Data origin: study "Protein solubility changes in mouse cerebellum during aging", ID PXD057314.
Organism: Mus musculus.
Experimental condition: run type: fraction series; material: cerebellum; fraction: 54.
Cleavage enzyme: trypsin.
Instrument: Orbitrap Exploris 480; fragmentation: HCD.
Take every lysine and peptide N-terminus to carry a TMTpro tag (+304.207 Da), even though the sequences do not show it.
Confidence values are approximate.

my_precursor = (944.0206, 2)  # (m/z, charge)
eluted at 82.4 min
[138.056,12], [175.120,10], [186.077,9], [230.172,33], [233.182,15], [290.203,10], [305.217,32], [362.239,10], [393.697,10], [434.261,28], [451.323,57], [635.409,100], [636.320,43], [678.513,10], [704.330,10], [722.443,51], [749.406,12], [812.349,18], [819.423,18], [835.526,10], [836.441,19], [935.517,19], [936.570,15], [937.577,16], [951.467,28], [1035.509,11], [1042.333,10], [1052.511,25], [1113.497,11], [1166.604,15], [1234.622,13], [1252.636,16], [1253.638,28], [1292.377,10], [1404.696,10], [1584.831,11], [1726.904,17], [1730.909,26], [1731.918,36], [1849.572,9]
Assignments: 305.217 -> intact tag; 434.261 -> b(1); 451.323 -> y(1); 635.409 -> y(3); 636.320 -> b(3); 722.443 -> y(4); 749.406 -> b(4); 835.526 -> y(5); 836.441 -> b(5); 936.570 -> y(6); 937.577 -> y(6) isotope; 951.467 -> b(6); 1052.511 -> b(7); 1234.622 -> b(9)-H2O; 1252.636 -> b(9)
Candidate peptides: {"ESDLSDTLSPSK": "99%"}
Calculated mass: 1886.0130 Da
Precursor error: +7.2 ppm
Matched intensity: 55%
Bonds covered: 9 of 11
Protein's organism: Mus musculus
Measured neutral mass: 1886.027 Da